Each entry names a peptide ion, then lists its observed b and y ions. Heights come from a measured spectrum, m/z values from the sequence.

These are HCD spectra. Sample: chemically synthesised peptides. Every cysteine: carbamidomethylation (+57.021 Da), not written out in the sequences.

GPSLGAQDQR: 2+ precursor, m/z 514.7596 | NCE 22
155.081, 14 (b2+)
175.119, 4 (y1+)
242.114, 25 (b3+)
303.178, 34 (y2+)
337.664, 2 (y6++)
355.198, 21 (b4+)
394.206, 12 (y7++)
412.219, 6 (b5+)
418.204, 8 (y3+)
437.723, 6 (y8++)
483.256, 6 (b6+)
486.249, 15 (y9++)
546.263, 15 (y4+)
611.315, 4 (b7+)
617.300, 23 (y5+)
674.322, 100 (y6+)
726.342, 20 (b8+)
787.406, 21 (y7+)
874.438, 25 (y8+)

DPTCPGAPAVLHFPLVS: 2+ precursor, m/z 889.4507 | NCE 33
106.050, 1 (y1+)
205.118, 10 (y2+)
213.087, 39 (b2+)
314.135, 100 (b3+)
318.202, 2 (y3+)
415.255, 47 (y4+)
474.165, 68 (b4+)
540.316, 3 (y10++)
562.324, 20 (y5+)
571.218, 4 (b5+)
608.793, 12 (b12++)
628.240, 7 (b6+)
652.872, 12 (y13++)
682.327, 5 (b13++)
699.277, 28 (b7+)
699.382, 25 (y6+)
730.853, 2 (b14++)
732.887, 9 (y14++)
787.395, 5 (b15++)
812.466, 11 (y7+)
831.937, 2 (y16++)
836.929, 1 (b16++)
867.367, 1 (b9+)
911.535, 5 (y8+)
966.435, 5 (b10+)
982.572, 3 (y9+)
1079.625, 50 (y10+)
1150.662, 6 (y11+)
1207.683, 10 (y12+)
1216.578, 6 (b12+)
1304.736, 78 (y13+)
1363.646, 5 (b13+)
1464.767, 2 (y14+)

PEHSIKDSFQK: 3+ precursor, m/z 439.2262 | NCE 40
147.113, 100 (y1+)
182.584, 11 (b3++)
226.100, 17 (b4++)
227.103, 53 (b2+)
255.140, 3 (y4++)
275.171, 48 (y2+)
364.162, 80 (b3+)
376.701, 16 (y6++)
404.203, 16 (b7++)
422.240, 36 (y3+)
447.719, 12 (b8++)
451.194, 82 (b4+)
476.759, 6 (y8++)
509.272, 66 (y4+)
521.254, 5 (b9++)
545.288, 20 (y9++)
564.278, 22 (b5+)
609.809, 6 (y10++)
624.299, 83 (y5+)
752.394, 45 (y6+)
807.400, 10 (b7+)
865.478, 9 (y7+)
894.432, 3 (b8+)
952.510, 24 (y8+)

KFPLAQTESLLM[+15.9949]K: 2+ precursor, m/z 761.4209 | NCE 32
147.113, 11 (y1+)
276.171, 31 (b2+)
294.148, 31 (y2+)
407.232, 11 (y3+)
486.307, 5 (b4+)
520.316, 4 (y4+)
557.345, 5 (b5+)
558.308, 3 (b10++)
607.348, 12 (y5+)
623.839, 100 (y11++)
697.373, 27 (y12++)
736.391, 10 (y6+)
837.439, 22 (y7+)
915.493, 3 (b8+)
965.497, 16 (y8+)
1002.525, 6 (b9+)
1036.534, 44 (y9+)
1115.609, 12 (b10+)
1149.618, 16 (y10+)
1228.694, 13 (b11+)
1246.671, 67 (y11+)
1393.740, 6 (y12+)

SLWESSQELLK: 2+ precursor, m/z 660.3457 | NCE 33
147.113, 21 (y1+)
201.123, 25 (b2+)
260.197, 19 (y2+)
373.281, 18 (y3+)
387.203, 13 (b3+)
467.248, 1 (y8++)
502.324, 14 (y4+)
516.245, 8 (b4+)
560.288, 5 (y9++)
603.277, 1 (b5+)
630.382, 9 (y5+)
717.414, 27 (y6+)
804.446, 100 (y7+)
933.489, 76 (y8+)
947.411, 1 (b8+)
1119.568, 39 (y9+)